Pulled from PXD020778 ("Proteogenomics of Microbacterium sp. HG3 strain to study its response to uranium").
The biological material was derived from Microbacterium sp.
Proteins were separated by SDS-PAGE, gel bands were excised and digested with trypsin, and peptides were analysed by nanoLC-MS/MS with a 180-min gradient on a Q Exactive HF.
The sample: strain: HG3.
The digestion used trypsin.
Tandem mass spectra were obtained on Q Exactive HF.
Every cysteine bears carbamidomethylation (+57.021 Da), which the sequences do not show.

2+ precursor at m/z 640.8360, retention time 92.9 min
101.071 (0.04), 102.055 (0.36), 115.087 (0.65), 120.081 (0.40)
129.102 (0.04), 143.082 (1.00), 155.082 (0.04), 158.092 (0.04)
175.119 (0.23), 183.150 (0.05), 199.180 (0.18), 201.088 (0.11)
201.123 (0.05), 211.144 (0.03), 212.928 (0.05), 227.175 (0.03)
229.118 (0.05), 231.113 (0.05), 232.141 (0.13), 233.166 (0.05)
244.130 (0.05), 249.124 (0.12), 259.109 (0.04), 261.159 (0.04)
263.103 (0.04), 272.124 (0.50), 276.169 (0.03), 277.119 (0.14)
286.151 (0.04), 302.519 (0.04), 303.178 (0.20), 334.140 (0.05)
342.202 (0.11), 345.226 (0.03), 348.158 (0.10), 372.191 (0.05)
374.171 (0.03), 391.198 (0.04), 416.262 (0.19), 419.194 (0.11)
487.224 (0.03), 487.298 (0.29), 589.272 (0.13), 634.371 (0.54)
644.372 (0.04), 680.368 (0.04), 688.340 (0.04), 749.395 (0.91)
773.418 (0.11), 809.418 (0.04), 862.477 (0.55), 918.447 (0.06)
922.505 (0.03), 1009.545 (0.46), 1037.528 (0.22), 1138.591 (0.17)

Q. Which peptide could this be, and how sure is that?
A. AAEFLDFALAGR
Posterior probability: 99%
Alternatives: n/a

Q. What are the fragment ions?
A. y1 (175.119) | y2 (232.141) | y3 (303.178) | y4 (416.262) | y5 (487.298) | y6 (634.371) | y7 (749.395) | y8 (862.477) | y9 (1009.545) | y10 (1138.591) | b2 (143.082) | b3 (272.124) | b4 (419.194) | y1-NH3 (158.092) | y3-NH3 (286.151) | a2 (115.087) | a3 (244.130) | a4 (391.198) | int. AE (201.088) | int. LD-CO (201.123) | int. LD (229.118) | int. FL-CO (233.166) | int. EF-CO (249.124) | int. EF-H2O (259.109) | int. FL (261.159) | int. DF (263.103) | int. EF (277.119) | int. DFA (334.140) | int. AEF (348.158) | E immonium (102.055) | F immonium (120.081)

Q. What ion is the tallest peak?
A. Ion b2 is the peak at m/z 143.082: the first 2 residues (AA), charge 1+.